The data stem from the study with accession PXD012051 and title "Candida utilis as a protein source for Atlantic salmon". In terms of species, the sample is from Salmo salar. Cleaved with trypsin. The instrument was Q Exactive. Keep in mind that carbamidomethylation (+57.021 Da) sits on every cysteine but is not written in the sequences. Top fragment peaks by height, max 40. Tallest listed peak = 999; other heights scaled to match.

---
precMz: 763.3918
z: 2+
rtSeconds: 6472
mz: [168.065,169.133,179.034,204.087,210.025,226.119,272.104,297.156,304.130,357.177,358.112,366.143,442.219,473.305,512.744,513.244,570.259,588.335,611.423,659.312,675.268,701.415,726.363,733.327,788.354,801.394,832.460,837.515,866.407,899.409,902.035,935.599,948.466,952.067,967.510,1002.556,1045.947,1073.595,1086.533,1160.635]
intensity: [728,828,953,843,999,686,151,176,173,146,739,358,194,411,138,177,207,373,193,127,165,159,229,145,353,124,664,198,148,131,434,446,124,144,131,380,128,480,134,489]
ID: MAYSAGLMIDNVLK
Confidence in the match: 0.99
Molecular formula: C67H112N16O20S2
Monoisotopic mass: 1524.7680 Da
Error: +0.7 ppm
Matched intensity: 24%
Bond coverage: 7 of 13
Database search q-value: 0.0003
Precursor neutral mass: 1524.769 Da
Matched peaks:
y7 832.46
y11 1160.64
y10 1073.60
y4 473.31
y9 1002.56
y5 588.34
b3 366.14
y6 701.42